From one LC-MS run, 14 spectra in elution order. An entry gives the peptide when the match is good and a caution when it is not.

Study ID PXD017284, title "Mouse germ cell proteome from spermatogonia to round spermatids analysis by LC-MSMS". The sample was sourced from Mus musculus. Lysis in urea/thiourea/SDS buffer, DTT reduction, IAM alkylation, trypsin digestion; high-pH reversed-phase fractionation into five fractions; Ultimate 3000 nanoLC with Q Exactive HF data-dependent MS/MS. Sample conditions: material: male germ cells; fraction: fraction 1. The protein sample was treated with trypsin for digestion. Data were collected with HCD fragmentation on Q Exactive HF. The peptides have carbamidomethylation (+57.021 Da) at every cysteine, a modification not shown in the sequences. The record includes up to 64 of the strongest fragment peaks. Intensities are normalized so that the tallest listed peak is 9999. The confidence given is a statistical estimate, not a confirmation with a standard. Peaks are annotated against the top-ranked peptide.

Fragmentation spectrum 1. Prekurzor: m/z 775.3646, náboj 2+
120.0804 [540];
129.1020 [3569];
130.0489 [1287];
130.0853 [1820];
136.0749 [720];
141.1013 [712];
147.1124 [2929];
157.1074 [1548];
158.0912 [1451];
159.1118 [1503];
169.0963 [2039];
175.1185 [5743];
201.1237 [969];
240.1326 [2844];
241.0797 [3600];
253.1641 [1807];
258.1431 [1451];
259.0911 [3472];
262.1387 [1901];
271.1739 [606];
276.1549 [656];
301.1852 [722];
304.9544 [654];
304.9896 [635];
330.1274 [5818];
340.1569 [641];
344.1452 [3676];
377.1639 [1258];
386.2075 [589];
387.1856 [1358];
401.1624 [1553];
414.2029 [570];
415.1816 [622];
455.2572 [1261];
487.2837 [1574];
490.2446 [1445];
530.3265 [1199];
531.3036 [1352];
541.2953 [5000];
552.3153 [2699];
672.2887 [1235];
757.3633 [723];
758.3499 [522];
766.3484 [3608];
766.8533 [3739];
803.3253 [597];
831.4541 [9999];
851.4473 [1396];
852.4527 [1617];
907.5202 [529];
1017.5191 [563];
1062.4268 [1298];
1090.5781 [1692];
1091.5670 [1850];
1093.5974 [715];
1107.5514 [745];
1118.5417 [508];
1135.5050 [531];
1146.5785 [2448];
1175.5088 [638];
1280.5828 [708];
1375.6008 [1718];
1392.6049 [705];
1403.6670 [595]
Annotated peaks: 157.11 -> y(1)-H2O; 158.09 -> y(1)-NH3; 175.12 -> y(1); 386.21 -> a(3); 414.20 -> b(3); 672.29 -> b(5); 766.35 -> prec-NH3++; 766.85 -> prec-NH3++ iso1; 803.33 -> b(6); 1062.43 -> b(8); 1135.51 -> y(9); 1175.51 -> b(9); 1375.60 -> y(11)-NH3; 1392.60 -> y(11)
Candidate peptides:
#1 RQEEEMMQLQAR picked at isotope +1, firm, 99%

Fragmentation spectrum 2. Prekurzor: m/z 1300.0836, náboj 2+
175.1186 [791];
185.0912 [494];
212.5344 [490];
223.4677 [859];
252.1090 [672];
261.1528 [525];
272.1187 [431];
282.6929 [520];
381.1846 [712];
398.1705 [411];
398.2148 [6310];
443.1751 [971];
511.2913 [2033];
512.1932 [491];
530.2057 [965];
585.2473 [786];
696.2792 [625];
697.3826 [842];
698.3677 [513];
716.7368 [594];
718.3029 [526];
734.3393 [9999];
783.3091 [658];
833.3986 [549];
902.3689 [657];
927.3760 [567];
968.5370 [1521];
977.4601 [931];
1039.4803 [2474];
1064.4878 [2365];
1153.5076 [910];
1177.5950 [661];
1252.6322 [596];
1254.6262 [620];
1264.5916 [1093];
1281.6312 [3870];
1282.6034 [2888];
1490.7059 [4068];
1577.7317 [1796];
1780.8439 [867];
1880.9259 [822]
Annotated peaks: 175.12 -> y(1); 185.09 -> b(2); 272.12 -> b(3); 443.18 -> internal PSEE; 512.19 -> b(5)-H2O; 530.21 -> b(5); 734.34 -> y(8); 833.40 -> y(9); 902.37 -> b(9)-H2O; 977.46 -> y(11); 1064.49 -> y(12); 1177.60 -> y(13); 1264.59 -> y(14); 1490.71 -> y(16); 1577.73 -> y(17)
Candidate peptides:
#1 SPSEESTTTTSPESISGSVPSSGSSGR picked at isotope +1, firm, 99%

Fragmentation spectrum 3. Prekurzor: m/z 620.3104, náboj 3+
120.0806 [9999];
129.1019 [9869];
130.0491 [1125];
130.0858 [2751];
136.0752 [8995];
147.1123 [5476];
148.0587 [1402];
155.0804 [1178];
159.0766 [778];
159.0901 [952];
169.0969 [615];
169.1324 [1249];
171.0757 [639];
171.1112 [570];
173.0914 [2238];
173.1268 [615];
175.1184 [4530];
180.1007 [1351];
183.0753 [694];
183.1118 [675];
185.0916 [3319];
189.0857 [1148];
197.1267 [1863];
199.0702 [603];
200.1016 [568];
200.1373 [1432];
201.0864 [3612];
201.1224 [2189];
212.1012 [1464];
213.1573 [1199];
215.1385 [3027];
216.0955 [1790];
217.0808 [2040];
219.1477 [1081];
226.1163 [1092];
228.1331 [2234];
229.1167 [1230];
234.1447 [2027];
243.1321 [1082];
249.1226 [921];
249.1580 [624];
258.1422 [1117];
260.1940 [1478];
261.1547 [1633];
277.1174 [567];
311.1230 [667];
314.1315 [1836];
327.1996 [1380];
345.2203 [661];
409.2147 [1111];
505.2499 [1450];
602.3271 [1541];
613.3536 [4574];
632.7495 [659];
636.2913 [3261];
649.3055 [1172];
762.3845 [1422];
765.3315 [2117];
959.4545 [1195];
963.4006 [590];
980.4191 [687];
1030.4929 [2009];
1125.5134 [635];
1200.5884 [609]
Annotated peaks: 175.12 -> y(1); 505.25 -> y(4); 613.35 -> b(5); 636.29 -> y(5); 765.33 -> y(6); 963.40 -> y(8)-NH3; 980.42 -> y(8)
Candidate peptides:
#1 KLEEIPPASQEMAQMR picked at isotope +1, good, 90%

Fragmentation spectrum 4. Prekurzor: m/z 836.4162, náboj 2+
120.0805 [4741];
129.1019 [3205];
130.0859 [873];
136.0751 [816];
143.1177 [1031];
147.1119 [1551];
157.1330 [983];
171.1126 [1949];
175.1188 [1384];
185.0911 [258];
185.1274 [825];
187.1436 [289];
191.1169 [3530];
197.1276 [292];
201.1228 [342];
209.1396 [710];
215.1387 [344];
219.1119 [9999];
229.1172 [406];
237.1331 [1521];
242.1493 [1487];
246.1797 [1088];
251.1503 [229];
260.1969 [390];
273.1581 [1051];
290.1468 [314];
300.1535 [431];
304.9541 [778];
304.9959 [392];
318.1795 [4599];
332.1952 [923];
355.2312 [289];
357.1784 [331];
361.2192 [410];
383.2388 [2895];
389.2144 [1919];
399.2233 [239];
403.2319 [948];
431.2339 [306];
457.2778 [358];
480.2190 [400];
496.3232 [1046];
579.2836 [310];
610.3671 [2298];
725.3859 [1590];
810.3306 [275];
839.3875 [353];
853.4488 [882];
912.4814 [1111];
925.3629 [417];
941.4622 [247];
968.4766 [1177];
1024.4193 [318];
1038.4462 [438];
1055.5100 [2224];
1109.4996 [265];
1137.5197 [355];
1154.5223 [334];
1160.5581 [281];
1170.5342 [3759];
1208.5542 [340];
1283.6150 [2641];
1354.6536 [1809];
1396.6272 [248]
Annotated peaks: 120.08 -> imm. F; 129.10 -> y(1)-H2O; 130.09 -> y(1)-NH3; 143.12 -> internal AV-CO; 147.11 -> y(1); 157.13 -> internal AL-CO; 171.11 -> internal AV; 185.13 -> internal AL; 191.12 -> a(2); 201.12 -> internal LD-CO; 209.14 -> internal HV-CO; 219.11 -> b(2); 229.12 -> internal LD; 237.13 -> internal HV; 242.15 -> internal AVA; 246.18 -> y(2); 251.15 -> internal IH; 300.15 -> internal ALD; 318.18 -> b(3); 355.23 -> internal AVAL; 361.22 -> a(4); 383.24 -> y(3); 389.21 -> b(4); 399.22 -> internal VALD; 480.22 -> internal N(+0.98)NIH; 496.32 -> y(4); 610.37 -> y(5); 725.39 -> y(6); 853.45 -> y(7); 968.48 -> y(8); 1055.51 -> y(9); 1170.53 -> y(10); 1283.62 -> y(11); 1354.65 -> y(12)
Candidate peptides:
#1 FAVALDSDQN(+0.98)NIHVK, good, 95%

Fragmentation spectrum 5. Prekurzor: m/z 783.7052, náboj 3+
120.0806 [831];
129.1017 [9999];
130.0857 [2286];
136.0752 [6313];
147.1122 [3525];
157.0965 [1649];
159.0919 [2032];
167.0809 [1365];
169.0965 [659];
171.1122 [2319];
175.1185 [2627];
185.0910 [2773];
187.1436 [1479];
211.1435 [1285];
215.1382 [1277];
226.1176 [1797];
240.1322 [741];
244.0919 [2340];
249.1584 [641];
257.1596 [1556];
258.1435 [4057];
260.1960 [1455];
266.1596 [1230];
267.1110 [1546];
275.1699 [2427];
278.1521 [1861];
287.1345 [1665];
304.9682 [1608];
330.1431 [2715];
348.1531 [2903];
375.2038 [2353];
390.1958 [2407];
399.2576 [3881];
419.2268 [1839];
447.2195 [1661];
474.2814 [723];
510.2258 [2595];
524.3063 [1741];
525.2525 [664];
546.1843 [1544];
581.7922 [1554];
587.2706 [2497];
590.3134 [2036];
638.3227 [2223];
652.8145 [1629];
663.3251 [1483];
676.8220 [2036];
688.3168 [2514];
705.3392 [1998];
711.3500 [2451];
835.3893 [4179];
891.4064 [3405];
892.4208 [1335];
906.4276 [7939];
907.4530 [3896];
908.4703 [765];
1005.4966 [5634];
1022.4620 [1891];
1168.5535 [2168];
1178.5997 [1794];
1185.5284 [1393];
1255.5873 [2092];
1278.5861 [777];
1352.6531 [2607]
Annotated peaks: 129.10 -> y(1)-H2O; 130.09 -> y(1)-NH3; 136.08 -> imm. Y; 147.11 -> y(1); 159.09 -> imm. W; 226.12 -> b(2)-H2O; 257.16 -> y(2)-H2O; 258.14 -> y(2)-NH3; 275.17 -> y(2); 390.20 -> y(3); 510.23 -> b(4); 525.25 -> b(9)++; 581.79 -> b(10)++; 590.31 -> y(5); 638.32 -> b(5); 663.33 -> b(11)++; 688.32 -> y(6)-NH3; 705.34 -> y(6); 891.41 -> y(7); 1022.46 -> y(8); 1185.53 -> y(9)
Candidate peptides:
#1 KDEHKPQGELYMWDSIDQK picked at isotope +2, firm, 99%

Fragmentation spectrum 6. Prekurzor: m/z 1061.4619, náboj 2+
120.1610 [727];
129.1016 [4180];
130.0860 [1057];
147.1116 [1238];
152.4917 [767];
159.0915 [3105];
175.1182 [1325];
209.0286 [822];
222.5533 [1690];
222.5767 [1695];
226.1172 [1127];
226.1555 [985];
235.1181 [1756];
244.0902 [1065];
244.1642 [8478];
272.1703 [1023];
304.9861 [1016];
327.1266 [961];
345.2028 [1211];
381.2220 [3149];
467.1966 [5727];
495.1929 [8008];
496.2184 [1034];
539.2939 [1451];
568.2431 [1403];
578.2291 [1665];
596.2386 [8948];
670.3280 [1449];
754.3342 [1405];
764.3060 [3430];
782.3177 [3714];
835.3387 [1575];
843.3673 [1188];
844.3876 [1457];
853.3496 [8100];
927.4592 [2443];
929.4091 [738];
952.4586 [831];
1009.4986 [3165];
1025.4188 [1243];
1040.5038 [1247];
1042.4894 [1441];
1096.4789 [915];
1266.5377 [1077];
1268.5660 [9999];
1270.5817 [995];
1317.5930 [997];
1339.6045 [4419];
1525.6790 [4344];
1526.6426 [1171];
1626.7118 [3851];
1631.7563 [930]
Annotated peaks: 129.10 -> y(1)-H2O; 130.09 -> y(1)-NH3; 147.11 -> y(1); 159.09 -> imm. W; 226.16 -> y(2)-H2O; 235.12 -> internal HP; 244.16 -> y(2); 381.22 -> y(3); 467.20 -> a(6); 495.19 -> b(6); 539.29 -> y(5); 568.24 -> a(7); 578.23 -> b(7)-H2O; 596.24 -> b(7); 670.33 -> y(6); 754.33 -> y(13)-H2O++; 764.31 -> b(8)-H2O; 782.32 -> b(8); 835.34 -> b(9)-H2O; 853.35 -> b(9); 1268.57 -> y(11); 1339.60 -> y(12); 1525.68 -> y(13); 1626.71 -> y(14)
Candidate peptides:
#1 DGGGAHTWAPEDAWMGTHPK picked at isotope +1, firm, 99%

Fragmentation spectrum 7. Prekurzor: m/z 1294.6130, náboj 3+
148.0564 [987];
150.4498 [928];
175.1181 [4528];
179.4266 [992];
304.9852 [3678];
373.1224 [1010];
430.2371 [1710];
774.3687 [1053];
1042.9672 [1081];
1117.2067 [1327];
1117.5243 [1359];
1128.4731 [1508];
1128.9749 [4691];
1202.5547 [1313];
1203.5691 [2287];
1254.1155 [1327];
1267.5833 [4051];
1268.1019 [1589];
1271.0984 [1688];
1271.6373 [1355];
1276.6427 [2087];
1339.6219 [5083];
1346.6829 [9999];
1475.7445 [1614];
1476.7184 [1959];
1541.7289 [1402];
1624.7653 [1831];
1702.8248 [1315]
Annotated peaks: 175.12 -> y(1); 774.37 -> b(8); 1267.58 -> b(24)++; 1271.10 -> y(23)++; 1339.62 -> b(13); 1346.68 -> y(12); 1475.74 -> y(13); 1702.82 -> y(15)
Candidate peptides:
#1 TSGIGDSRPPSFHPN(+0.98)VSSSHENLEPETETESVVSLR picked at isotope +2, speculative, 35%
#2 TSGIGDSRPPSFHPNVSSSHEN(+0.98)LEPETETESVVSLR picked at isotope +2, speculative, 20%

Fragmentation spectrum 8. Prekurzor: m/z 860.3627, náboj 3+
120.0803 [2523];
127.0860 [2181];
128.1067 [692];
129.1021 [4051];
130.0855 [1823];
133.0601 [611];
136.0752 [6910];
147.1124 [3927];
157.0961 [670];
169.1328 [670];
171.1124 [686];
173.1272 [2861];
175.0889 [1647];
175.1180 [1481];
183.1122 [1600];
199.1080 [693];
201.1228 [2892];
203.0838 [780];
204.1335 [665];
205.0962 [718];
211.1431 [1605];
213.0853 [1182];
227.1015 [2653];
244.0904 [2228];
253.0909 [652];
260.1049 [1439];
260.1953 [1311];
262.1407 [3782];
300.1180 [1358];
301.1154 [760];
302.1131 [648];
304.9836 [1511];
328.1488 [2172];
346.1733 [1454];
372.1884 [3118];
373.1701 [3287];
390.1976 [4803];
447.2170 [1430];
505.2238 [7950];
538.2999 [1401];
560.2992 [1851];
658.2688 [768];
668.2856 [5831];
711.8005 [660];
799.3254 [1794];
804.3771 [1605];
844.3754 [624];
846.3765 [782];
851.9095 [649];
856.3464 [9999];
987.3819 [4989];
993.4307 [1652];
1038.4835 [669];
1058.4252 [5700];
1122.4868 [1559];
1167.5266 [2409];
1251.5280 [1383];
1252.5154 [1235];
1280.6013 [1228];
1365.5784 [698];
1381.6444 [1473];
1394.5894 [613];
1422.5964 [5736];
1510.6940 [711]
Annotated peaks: 120.08 -> imm. F; 129.10 -> y(1)-H2O; 130.09 -> y(1)-NH3; 136.08 -> imm. Y; 147.11 -> y(1); 157.10 -> internal GV; 171.11 -> internal VA; 173.13 -> a(2); 175.09 -> internal AM-CO; 183.11 -> b(2)-H2O; 201.12 -> b(2); 203.08 -> internal AM; 244.09 -> internal N(+0.98)Q; 253.09 -> internal HD; 260.10 -> internal AMG; 262.14 -> y(2); 301.12 -> internal EGGG; 346.17 -> b(3)-H2O; 372.19 -> y(3)-H2O; 373.17 -> y(3)-NH3; 390.20 -> y(3); 505.22 -> y(4); 668.29 -> y(5); 711.80 -> b(13)++; 799.33 -> y(6); 846.38 -> b(7); 856.35 -> y(7); 987.38 -> y(8); 1058.43 -> y(9); 1122.49 -> b(9); 1251.53 -> b(10); 1365.58 -> b(12); 1422.60 -> b(13)
Candidate peptides:
#1 VTYMVHDFEEGGGVAMGMYN(+0.98)QDK, firm, 99%

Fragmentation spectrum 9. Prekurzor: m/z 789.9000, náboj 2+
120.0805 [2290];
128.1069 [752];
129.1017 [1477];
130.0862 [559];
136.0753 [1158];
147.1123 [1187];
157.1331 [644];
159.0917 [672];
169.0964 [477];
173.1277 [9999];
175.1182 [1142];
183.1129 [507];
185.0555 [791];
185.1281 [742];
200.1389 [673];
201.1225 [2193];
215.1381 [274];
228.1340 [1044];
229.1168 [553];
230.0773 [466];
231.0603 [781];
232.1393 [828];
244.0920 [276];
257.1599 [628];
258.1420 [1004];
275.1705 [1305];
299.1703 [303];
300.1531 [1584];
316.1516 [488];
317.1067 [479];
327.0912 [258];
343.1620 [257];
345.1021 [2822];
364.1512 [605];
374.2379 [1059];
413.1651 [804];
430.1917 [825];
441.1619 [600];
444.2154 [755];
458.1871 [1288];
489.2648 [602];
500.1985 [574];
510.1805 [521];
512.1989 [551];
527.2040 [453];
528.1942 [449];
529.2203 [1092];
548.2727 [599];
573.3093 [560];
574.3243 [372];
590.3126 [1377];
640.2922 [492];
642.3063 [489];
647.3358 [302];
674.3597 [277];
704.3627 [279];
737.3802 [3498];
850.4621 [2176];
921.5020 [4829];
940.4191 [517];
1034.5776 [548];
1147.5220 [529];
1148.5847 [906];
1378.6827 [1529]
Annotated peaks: 120.08 -> imm. F; 129.10 -> y(1)-H2O; 130.09 -> y(1)-NH3; 147.11 -> y(1); 157.13 -> internal IA-CO; 173.13 -> a(2); 183.11 -> b(2)-H2O; 185.13 -> internal IA; 200.14 -> internal NI-CO; 201.12 -> b(2); 228.13 -> internal NI; 229.12 -> internal IN(+0.98); 230.08 -> internal DN; 231.06 -> internal N(+0.98)D; 257.16 -> y(2)-H2O; 258.14 -> y(2)-NH3; 275.17 -> y(2); 299.17 -> internal NIA; 316.15 -> b(3); 343.16 -> internal DNI; 345.10 -> internal N(+0.98)DN; 364.15 -> internal FTD; 374.24 -> y(3); 413.17 -> b(4)-H2O; 458.19 -> internal IN(+0.98)DN; 489.26 -> y(4); 527.20 -> b(5)-H2O; 528.19 -> b(5)-NH3; 590.31 -> y(5); 640.29 -> b(6)-H2O; 737.38 -> y(6); 850.46 -> y(7); 921.50 -> y(8); 1034.58 -> y(9); 1378.68 -> y(12)
Candidate peptides:
#1 SIN(+0.98)DNIAIFTDVQK, fair, 70%
#2 SINDN(+0.98)IAIFTDVQK, speculative, 25%
Too few site-determining ions to place the modification firmly.

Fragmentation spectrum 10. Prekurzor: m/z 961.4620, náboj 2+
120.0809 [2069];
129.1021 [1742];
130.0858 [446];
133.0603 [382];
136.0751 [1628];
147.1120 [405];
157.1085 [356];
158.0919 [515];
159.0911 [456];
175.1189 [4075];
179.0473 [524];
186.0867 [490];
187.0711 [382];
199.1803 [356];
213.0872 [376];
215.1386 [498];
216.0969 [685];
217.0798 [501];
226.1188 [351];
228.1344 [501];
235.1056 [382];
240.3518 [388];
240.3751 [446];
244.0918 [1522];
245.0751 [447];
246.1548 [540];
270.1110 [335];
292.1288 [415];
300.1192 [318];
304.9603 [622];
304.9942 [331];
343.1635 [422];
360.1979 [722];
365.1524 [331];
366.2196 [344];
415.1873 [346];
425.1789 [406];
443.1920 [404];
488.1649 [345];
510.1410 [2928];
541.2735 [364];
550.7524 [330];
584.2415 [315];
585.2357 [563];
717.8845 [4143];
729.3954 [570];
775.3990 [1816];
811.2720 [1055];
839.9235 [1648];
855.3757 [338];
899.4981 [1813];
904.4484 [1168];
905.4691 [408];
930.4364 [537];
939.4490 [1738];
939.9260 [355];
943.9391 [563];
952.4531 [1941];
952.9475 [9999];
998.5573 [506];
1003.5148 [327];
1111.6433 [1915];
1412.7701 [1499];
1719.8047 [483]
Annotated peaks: 157.11 -> y(1)-H2O; 158.09 -> y(1)-NH3; 175.12 -> y(1); 186.09 -> internal NA; 187.07 -> internal DA; 216.10 -> a(2); 244.09 -> b(2); 246.15 -> y(2); 360.20 -> y(3); 510.14 -> b(4); 729.40 -> y(7); 811.27 -> b(7); 839.92 -> y(16)++; 899.50 -> y(9); 904.45 -> y(17)++; 952.45 -> prec-H2O++; 952.95 -> prec-NH3++; 998.56 -> y(10); 1111.64 -> y(11); 1412.77 -> y(14)
Candidate peptides:
#1 NEEDATELVGLAQAVNAR + a sodium ion in place of a proton (+21.982 Da) (site open), good, 90%

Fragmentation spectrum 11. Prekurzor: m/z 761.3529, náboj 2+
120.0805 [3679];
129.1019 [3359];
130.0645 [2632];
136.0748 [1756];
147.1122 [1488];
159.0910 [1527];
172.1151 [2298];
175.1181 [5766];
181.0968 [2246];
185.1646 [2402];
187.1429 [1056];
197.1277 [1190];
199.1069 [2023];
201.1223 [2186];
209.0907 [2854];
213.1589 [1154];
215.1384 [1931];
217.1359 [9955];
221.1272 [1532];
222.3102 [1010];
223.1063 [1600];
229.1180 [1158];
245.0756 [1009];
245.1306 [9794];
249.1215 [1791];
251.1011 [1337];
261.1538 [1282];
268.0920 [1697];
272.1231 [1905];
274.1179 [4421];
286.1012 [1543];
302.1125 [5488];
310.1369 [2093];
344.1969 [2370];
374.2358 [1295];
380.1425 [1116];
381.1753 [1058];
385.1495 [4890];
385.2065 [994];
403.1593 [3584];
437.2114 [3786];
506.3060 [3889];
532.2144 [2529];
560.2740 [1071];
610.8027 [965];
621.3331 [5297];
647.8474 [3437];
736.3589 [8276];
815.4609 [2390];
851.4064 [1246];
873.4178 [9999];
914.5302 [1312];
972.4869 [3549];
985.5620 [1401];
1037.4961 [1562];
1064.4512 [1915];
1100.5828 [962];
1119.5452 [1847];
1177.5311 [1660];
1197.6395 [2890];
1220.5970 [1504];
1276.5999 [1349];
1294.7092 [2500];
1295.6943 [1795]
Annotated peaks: 120.08 -> imm. F; 159.09 -> imm. W; 175.12 -> y(1); 201.12 -> internal DI-CO; 221.13 -> internal TF-CO; 229.12 -> internal DI; 249.12 -> internal TF; 274.12 -> a(2); 302.11 -> b(2); 385.15 -> b(3)-H2O; 403.16 -> b(3); 437.21 -> y(7)++; 506.31 -> y(4); 532.21 -> b(4)-H2O; 560.27 -> y(9)++; 610.80 -> y(10)++; 621.33 -> y(5); 736.36 -> y(6); 873.42 -> y(7); 972.49 -> y(8); 1119.55 -> y(9); 1220.60 -> y(10)
Candidate peptides:
#1 DWTFVHN(+0.98)DIFAR, firm, 99%

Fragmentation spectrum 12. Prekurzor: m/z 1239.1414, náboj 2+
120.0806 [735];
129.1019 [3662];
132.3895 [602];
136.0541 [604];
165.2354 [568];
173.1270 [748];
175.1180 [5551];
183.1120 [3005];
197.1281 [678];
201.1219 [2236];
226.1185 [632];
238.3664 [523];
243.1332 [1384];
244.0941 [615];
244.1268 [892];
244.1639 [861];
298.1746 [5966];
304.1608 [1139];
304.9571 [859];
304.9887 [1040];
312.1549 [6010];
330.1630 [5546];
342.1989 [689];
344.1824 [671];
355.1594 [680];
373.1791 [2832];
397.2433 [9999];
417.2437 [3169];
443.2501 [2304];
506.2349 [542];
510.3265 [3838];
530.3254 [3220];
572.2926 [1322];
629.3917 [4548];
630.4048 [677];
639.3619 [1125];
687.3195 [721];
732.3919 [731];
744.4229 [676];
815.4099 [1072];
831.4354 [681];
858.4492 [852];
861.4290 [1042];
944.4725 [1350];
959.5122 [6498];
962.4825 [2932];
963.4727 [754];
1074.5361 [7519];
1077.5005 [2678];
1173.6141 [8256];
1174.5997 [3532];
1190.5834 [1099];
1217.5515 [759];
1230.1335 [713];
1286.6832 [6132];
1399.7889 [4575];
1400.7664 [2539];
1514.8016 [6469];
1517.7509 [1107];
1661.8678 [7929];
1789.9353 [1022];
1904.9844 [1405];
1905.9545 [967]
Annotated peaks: 120.08 -> imm. F; 173.13 -> a(2); 175.12 -> y(1); 183.11 -> b(2)-H2O; 201.12 -> b(2); 243.13 -> internal EL; 244.13 -> internal DK; 304.16 -> y(2); 312.15 -> b(3)-H2O; 330.16 -> b(3); 342.20 -> internal DLL; 344.18 -> internal TEL; 417.24 -> y(3); 443.25 -> b(4); 530.33 -> y(4); 572.29 -> b(5); 629.39 -> y(5); 687.32 -> b(6); 744.42 -> y(6); 815.41 -> b(7); 831.44 -> y(14)++; 858.45 -> y(7); 944.47 -> b(8)-H2O; 959.51 -> y(8); 962.48 -> b(8); 1074.54 -> y(9); 1077.50 -> b(9); 1173.61 -> y(10); 1190.58 -> b(10); 1230.13 -> prec-NH3++; 1286.68 -> y(11); 1399.79 -> y(12); 1514.80 -> y(13); 1517.75 -> b(13); 1661.87 -> y(14); 1789.94 -> y(15); 1904.98 -> y(16)
Candidate peptides:
#1 VTELEDKFDLLVDTNDVILER picked at isotope +1, firm, 99%

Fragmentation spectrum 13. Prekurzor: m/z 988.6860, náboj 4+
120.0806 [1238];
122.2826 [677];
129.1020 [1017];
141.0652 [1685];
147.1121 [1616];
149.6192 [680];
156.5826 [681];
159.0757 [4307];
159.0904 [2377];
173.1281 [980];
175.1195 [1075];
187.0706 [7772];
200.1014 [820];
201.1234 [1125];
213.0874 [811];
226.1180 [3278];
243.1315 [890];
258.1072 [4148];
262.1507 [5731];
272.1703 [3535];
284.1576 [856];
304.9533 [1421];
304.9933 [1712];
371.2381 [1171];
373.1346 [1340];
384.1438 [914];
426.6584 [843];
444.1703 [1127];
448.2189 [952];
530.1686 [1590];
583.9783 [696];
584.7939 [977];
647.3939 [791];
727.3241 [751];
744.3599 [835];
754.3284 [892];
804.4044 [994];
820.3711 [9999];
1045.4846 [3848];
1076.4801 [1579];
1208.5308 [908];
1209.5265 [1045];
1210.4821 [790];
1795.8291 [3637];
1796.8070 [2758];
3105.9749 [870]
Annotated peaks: 159.08 -> a(2); 159.09 -> imm. W; 173.13 -> internal SI-CO; 175.12 -> y(1); 187.07 -> b(2); 200.10 -> internal AQ; 201.12 -> internal SI; 226.12 -> internal PQ; 243.13 -> internal IE; 258.11 -> b(3); 262.15 -> y(2); 373.13 -> b(4); 444.17 -> b(5); 448.22 -> y(4); 754.33 -> b(8)-H2O; 820.37 -> y(8); 1045.48 -> y(10)
Candidate peptides:
#1 GEADAQSITVLAMWMIEHPGHEDEEEPQPSSTADSR picked at isotope +1, good, 90%

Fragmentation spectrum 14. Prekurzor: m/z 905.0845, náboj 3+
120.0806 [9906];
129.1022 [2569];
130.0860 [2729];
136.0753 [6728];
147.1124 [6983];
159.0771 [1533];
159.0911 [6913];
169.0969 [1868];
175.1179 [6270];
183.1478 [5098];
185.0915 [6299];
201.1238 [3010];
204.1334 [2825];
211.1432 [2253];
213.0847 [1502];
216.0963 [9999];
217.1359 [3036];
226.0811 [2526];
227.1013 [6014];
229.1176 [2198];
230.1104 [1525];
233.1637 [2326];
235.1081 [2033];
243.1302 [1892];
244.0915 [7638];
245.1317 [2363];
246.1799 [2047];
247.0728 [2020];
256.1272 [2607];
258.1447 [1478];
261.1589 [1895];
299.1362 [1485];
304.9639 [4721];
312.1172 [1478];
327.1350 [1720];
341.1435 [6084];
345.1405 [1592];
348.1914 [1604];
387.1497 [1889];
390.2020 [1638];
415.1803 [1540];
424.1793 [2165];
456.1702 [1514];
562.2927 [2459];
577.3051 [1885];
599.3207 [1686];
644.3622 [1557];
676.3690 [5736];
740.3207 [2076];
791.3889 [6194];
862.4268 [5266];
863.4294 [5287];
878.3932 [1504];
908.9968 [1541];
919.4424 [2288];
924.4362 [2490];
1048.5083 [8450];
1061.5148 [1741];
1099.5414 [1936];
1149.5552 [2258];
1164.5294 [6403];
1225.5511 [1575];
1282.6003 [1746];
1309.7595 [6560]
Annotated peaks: 120.08 -> imm. F; 129.10 -> y(1)-H2O; 130.09 -> y(1)-NH3; 147.11 -> y(1); 159.09 -> imm. W; 216.10 -> a(2); 226.08 -> b(2)-H2O; 244.09 -> b(2); 246.18 -> y(2); 327.14 -> b(3)-H2O; 341.14 -> internal PEN; 345.14 -> b(3); 348.19 -> internal SFL; 415.18 -> internal ADVE; 456.17 -> b(4)-NH3; 577.31 -> y(5); 676.37 -> y(6); 791.39 -> y(7); 862.43 -> y(8); 863.43 -> y(8) iso1; 919.44 -> b(8); 1048.51 -> y(9); 1149.56 -> y(10)
Candidate peptides:
#1 NETQSFLVSDPENTTWADVEAMVK picked at isotope +2, good, 90%